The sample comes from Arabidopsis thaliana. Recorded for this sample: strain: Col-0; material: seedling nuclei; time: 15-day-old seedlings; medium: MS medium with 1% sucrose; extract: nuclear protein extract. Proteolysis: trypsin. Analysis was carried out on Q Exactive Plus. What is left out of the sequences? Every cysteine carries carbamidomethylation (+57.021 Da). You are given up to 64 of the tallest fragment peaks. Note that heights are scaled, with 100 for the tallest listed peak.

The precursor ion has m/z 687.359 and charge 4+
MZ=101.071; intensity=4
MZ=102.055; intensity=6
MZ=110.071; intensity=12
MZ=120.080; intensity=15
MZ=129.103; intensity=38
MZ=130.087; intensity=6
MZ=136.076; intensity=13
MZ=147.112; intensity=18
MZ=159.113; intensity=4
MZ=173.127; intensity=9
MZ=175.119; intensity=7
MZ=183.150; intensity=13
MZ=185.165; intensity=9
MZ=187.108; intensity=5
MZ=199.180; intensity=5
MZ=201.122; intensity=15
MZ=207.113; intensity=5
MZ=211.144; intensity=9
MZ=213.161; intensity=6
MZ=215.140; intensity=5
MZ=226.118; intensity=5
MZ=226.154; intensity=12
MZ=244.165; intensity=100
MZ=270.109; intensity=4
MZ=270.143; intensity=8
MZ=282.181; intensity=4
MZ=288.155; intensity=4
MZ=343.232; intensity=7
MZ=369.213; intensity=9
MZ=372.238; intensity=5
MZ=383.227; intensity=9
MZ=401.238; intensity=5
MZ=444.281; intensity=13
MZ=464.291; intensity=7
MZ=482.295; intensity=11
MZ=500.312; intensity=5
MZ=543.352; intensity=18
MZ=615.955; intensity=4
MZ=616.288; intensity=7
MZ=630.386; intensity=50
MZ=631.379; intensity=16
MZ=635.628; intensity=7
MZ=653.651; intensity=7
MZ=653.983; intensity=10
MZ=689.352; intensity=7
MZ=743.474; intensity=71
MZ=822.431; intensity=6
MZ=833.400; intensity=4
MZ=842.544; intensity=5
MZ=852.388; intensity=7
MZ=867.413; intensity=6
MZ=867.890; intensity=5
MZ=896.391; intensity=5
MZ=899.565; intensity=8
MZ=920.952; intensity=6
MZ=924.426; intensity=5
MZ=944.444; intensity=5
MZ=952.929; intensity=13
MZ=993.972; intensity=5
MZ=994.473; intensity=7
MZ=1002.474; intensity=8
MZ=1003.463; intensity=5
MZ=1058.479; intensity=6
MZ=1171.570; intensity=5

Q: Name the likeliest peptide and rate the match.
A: LPENAKM(ox)EEIKASM(ox)ENGVLSVTVPK (very strong)

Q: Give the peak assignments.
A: E immonium (102.055) | y1-H2O+ (129.103) | y1-NH3+ (130.087) | y1+ (147.112) | SV-CO internal (159.113) | LS-CO internal (173.127) | a2+ (183.150) | VL-CO internal (185.165) | SV internal (187.108) | LS internal (201.122) | b2+ (211.144) | VL internal (213.161) | y2-H2O+ (226.154) | y2+ (244.165) | SVT-H2O internal (270.143) | SVT internal (288.155) | y3+ (343.232) | y7++ (372.238) | LSVT internal (401.238) | y4+ (444.281) | y5+ (543.352) | y6+ (630.386) | b17+++ (635.628) | y7+ (743.474) | y8+ (842.544) | b15++ (867.413) | y9+ (899.565) | b16++ (924.426) | b17-NH3++ (944.444) | b17++ (952.929) | b18-NH3++ (993.972) | b18-NH3++ 13C (994.473) | b18++ (1002.474) | b9+ (1058.479) | b10+ (1171.570)

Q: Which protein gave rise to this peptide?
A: 17.6 kDa class I heat shock protein 3 (HSP17.6C, P13853), residues 118 to 142 (other genes whose proteins hold it: 1).

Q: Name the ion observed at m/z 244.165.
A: m/z 244.165 represents y2+, namely the last 2 residues (PK), charge 1+.

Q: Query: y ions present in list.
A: y1, y2, y3, y4, y5, y6, y7, y8 and y9.

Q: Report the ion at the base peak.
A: It is y2+ at m/z 244.165: the last 2 residues (PK), charge 1+.